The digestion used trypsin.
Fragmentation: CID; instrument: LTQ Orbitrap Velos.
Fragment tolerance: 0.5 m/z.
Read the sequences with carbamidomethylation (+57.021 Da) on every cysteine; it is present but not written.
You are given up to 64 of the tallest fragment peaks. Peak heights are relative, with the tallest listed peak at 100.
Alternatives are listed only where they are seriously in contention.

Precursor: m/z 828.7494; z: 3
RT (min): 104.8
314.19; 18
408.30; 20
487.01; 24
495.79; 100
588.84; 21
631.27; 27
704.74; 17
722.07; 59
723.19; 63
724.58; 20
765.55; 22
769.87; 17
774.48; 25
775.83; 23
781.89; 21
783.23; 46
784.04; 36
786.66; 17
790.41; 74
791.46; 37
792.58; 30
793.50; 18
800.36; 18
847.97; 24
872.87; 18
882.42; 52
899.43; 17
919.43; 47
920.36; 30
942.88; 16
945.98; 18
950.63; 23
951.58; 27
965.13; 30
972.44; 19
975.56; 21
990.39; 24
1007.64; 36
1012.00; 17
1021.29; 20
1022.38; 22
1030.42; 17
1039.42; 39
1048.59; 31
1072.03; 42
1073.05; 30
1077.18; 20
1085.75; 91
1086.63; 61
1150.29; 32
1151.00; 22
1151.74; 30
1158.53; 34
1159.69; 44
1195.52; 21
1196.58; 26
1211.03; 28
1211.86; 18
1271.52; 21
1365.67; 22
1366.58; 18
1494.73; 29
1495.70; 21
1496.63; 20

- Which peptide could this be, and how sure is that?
  - R(+10)QLPFR(+10)GDEGIFEESFIEER(+10) (99%)

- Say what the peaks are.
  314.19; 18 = y2
408.30; 20 = b3
487.01; 24 = ?
495.79; 100 = b8²⁺
588.84; 21 = b10²⁺
631.27; 27 = ?
704.74; 17 = ?
722.07; 59 = ?
723.19; 63 = ?
724.58; 20 = b18³⁺
765.55; 22 = ?
769.87; 17 = ?
774.48; 25 = b13-H2O²⁺
775.83; 23 = ?
781.89; 21 = ?
783.23; 46 = b13²⁺
784.04; 36 = ?
786.66; 17 = ?
790.41; 74 = y6
791.46; 37 = y6 iso1
792.58; 30 = ?
793.50; 18 = ?
800.36; 18 = b6-H2O
847.97; 24 = b14²⁺
872.87; 18 = ?
882.42; 52 = b15-H2O²⁺
899.43; 17 = ?
919.43; 47 = y7
920.36; 30 = y7 iso1
942.88; 16 = ?
945.98; 18 = ?
950.63; 23 = ?
951.58; 27 = ?
965.13; 30 = b16²⁺
972.44; 19 = b8-H2O
975.56; 21 = ?
990.39; 24 = y16²⁺ or b8
1007.64; 36 = ?
1012.00; 17 = ?
1021.29; 20 = ?
1022.38; 22 = ?
1030.42; 17 = ?
1039.42; 39 = y17²⁺
1048.59; 31 = y8
1072.03; 42 = ?
1073.05; 30 = ?
1077.18; 20 = b18-H2O²⁺
1085.75; 91 = ?
1086.63; 61 = ?
1150.29; 32 = ?
1151.00; 22 = ?
1151.74; 30 = ?
1158.53; 34 = ?
1159.69; 44 = y19²⁺
1195.52; 21 = y9
1196.58; 26 = ?
1211.03; 28 = ?
1211.86; 18 = ?
1271.52; 21 = ?
1365.67; 22 = y11
1366.58; 18 = y11 iso1
1494.73; 29 = y12
1495.70; 21 = y12 iso1
1496.63; 20 = ?